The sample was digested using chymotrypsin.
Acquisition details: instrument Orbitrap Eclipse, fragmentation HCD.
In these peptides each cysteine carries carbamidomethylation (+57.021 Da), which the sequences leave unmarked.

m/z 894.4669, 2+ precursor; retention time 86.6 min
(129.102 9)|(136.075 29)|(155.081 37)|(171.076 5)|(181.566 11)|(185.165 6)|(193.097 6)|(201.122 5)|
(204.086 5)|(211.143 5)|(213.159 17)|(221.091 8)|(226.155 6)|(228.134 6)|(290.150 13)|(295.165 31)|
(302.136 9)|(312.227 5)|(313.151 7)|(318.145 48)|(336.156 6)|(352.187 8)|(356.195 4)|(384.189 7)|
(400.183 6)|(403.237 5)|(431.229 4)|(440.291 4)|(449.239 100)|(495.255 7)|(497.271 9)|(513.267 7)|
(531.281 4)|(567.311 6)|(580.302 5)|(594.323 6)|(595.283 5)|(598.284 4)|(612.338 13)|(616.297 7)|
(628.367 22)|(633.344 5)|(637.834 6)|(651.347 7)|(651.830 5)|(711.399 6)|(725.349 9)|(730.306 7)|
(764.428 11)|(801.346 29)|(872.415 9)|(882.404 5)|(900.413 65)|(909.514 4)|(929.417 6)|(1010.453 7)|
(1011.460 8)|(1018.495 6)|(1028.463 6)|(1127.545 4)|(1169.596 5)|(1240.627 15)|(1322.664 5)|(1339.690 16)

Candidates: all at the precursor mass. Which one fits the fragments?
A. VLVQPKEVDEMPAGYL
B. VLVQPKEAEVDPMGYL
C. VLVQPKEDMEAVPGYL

The answer is C, VLVQPKEDMEAVPGYL. Ion matches (b and y): 5 for A, 5 for B and 10 for C.

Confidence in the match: 99%
Peaks accounted for: 295.165 -> y2 +YL, 352.187 -> y3 +G, 449.239 -> y4 +P, 213.159 -> b2 +VL, 312.227 -> b3 +V, 440.291 -> b4 +Q, 909.514 -> b8, 1169.596 -> b10 +ME, 1240.627 -> b11 +A, 1339.690 -> b12 +V, 431.229 -> y4-H2O, 1322.664 -> b12-NH3, 185.165 -> a2, 318.145 -> int PGY, 730.306 -> int PKEDME, 136.075 -> immonium Y